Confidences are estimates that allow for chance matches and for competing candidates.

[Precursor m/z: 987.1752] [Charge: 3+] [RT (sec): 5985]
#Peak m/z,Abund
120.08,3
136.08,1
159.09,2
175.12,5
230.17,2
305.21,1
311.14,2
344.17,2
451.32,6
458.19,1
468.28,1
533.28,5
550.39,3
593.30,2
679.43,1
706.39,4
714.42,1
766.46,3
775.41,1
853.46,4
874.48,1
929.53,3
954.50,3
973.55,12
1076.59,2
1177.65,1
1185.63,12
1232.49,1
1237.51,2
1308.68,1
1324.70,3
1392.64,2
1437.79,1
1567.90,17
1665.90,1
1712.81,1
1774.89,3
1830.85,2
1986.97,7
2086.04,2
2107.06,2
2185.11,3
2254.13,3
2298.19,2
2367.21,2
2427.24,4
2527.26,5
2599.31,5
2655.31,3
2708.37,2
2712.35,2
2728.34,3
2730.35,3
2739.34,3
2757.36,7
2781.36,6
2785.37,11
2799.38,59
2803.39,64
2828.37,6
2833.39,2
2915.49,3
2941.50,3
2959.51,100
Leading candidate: [TMTpro]-GAC[Carbamidomethyl]LFTC[Carbamidomethyl]YDLLRPDVVLETAWR (99%)
Monoisotopic mass: 2958.5057 Da | Precursor mass error: -0.6 ppm | Matched intensity: 51% | Bond coverage: 14 of 21 | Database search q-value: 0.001 | Neutral mass: 2958.504 Da | Residues the ladder does not order: G1-A2, C7-D9, L10-R12, P13-D14, T19-A20
Identified fragments: 120.08 = Imm-F, 136.08 = Imm-Y, 159.09 = Imm-W, 175.12 = y1, 305.21 = tag ion, 344.17 = y2-NH3, 533.28 = y4, 593.30 = b3, 706.39 = b4, 775.41 = y6, 853.46 = b5, 874.48 = y7, 954.50 = b6, 973.55 = y8, 1185.63 = y10, 1324.70 = y11-NH3, 1437.79 = y12-NH3, 1567.90 = y13, 1665.90 = y14-NH3, 1774.89 = b12, 1986.97 = b14, 2086.04 = b15, 2107.06 = y17, 2185.11 = b16, 2254.13 = y18, 2298.19 = b17, 2367.21 = y19, 2427.24 = b18, 2527.26 = y20, 2599.31 = b20, 2959.51 = precursor

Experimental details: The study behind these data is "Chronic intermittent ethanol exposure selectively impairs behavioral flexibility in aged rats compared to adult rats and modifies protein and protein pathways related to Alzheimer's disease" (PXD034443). Species: Rattus norvegicus. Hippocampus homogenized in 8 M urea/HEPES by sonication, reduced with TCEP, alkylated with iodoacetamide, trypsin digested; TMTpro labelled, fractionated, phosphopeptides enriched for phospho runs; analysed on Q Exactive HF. Experimental condition: material: hippocampus; time: young adult (8 weeks old at start); tmt mix: ethanol gavage and water gavage rats; fraction: 13. Enzymatic digestion was performed using trypsin. Spectra from Q Exactive HF.